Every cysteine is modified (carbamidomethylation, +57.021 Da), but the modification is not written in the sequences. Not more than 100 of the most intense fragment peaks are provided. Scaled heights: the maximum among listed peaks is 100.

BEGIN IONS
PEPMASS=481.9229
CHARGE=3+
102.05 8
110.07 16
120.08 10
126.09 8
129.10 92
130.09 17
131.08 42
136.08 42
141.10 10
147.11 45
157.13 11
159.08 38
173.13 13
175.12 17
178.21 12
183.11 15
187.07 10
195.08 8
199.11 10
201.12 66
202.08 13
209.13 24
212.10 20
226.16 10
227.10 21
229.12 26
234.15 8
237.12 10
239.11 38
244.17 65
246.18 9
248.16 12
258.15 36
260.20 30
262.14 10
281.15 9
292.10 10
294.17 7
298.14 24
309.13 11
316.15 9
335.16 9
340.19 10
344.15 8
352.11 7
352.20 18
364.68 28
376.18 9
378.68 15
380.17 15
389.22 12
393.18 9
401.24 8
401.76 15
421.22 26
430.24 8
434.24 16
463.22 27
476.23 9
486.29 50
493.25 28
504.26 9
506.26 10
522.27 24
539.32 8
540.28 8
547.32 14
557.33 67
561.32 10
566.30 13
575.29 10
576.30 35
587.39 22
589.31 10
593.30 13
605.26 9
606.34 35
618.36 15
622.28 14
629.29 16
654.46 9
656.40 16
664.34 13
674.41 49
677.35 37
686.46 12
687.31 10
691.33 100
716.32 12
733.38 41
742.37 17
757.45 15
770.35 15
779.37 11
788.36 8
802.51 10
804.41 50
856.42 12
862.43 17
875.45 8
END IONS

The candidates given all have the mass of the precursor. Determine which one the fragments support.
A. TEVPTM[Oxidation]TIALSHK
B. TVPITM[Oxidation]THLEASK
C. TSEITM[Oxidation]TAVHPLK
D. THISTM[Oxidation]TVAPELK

Answer: D (THISTM[Oxidation]TVAPELK).

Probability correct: 0.99
Explained peaks: 147.11 is y(1), 260.20 is y(2), 486.29 is y(4), 557.33 is y(5), 656.40 is y(6), 757.45 is y(7), 239.11 is b(2), 352.20 is b(3), 540.28 is b(5), 687.31 is b(6), 788.36 is b(7), 129.10 is y(1)-H2O, 130.09 is y(1)-NH3, 539.32 is y(5)-H2O, 421.22 is b(4)-H2O, 522.27 is b(5)-H2O, 335.16 is b(6)-H2O++, 770.35 is b(7)-H2O, 298.14 is int APE, 340.19 is int PEL, 102.05 is imm E, 110.07 is imm H